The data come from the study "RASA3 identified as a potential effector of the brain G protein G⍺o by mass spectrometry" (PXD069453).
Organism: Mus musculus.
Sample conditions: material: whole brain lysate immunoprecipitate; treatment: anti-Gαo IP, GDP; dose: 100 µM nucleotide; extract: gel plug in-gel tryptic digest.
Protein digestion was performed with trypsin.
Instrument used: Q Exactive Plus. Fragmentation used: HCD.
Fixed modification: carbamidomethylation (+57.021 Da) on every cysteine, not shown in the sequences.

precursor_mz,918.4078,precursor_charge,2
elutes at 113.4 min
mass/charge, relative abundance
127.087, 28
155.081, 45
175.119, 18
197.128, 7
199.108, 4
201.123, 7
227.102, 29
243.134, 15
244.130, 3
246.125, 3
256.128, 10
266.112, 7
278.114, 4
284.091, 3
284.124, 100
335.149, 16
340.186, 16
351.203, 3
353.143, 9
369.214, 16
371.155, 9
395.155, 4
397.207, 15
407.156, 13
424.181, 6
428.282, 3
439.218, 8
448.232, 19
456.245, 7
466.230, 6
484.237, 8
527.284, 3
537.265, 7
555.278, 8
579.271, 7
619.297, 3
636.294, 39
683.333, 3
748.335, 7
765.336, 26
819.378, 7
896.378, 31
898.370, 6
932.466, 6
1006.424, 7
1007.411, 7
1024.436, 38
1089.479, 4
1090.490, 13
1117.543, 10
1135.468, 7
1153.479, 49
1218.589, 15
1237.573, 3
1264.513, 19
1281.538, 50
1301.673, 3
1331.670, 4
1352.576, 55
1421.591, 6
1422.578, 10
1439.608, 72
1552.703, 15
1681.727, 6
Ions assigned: 175.119 y1; 335.149 y2; 448.232 y3; 579.271 y4; 636.294 y5; 765.336 y6; 896.378 y7; 1024.436 y8; 1153.479 y9; 1281.538 y10; 1352.576 y11; 1439.608 y12; 1552.703 y13; 1681.727 y14; 155.081 b2; 284.124 b3; 397.207 b4; 484.237 b5; 555.278 b6; 683.333 b7; 1006.424 y8-H2O; 1007.411 y8-NH3; 1135.468 y9-H2O; 1264.513 y10-NH3; 1421.591 y12-H2O; 1422.578 y12-NH3; 266.112 b3-H2O; 466.230 b5-H2O; 537.265 b6-H2O; 127.087 a2; 256.128 a3; 369.214 a4; 456.245 a5; 527.284 a6; 199.108 internal PE-CO; 201.123 internal LS; 227.102 internal PE; 243.134 internal EL; 340.186 internal PEL
Ranking:
#1 GPELSAQEQMEGMLCR, very strong
Theoretical neutral mass: 1834.8012 Da
Protein's organism: Mus musculus